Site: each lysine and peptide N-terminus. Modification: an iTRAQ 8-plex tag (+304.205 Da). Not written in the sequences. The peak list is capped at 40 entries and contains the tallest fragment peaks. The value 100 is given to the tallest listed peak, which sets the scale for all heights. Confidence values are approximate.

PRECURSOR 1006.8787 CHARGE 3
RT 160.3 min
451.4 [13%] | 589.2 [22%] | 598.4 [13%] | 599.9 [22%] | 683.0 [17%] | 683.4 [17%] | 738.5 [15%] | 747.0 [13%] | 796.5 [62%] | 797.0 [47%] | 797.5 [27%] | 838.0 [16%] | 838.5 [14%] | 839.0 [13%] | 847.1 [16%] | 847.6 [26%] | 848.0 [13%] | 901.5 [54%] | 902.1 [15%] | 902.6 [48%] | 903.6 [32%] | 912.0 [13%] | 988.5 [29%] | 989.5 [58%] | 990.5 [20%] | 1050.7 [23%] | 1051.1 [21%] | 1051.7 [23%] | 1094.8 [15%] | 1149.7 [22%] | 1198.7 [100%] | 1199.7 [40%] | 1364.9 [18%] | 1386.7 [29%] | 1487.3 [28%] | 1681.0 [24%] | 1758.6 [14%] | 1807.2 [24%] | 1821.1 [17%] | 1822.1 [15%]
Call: LLDFGSLSNLQVTQPTVGMN[Deamidated]FK
Estimated confidence: 85%
Could also be: -
PTMs: deamidation on N20
Chemical formula: C122[13C]14H220N32[15N]2O40S
Error: -7.1 ppm
Intensity explained: 43%
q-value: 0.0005
Measured neutral mass: 3017.614 Da
Order not shown by the fragments: L1-L7, S8-L10, P15-V17, G18-N20
What each peak is: y8 1198.7, b12++ 796.5, y5 901.5, y8 13C 1199.7, b7 1050.7, y8++ 599.9, b10 1364.9, b14 1821.1, b10++ 683.0, b13-H2O++ 838.0, b13++ 847.1, b14 13C 1822.1, b14-H2O++ 902.1, b11++ 747.0, y2 598.4, y1 451.4

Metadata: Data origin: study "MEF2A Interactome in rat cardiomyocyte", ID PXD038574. Species of origin: Rattus norvegicus. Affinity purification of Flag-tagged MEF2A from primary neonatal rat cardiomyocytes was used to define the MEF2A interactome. Sample conditions: strain: Sprague Dawley; material: primary neonatal cardiomyocytes; treatment: anti-Flag immunoprecipitation; medium: DMEM/F12 with 10% fetal bovine serum; mixed conditions: 3 Flag-MEF2A transfected and 3 non-transfected control IPs. Proteins were digested with trypsin. For these measurements the instrument was Orbitrap Fusion and fragmentation was done by CID. Low-resolution MS/MS; allow 0.5 m/z on fragment masses.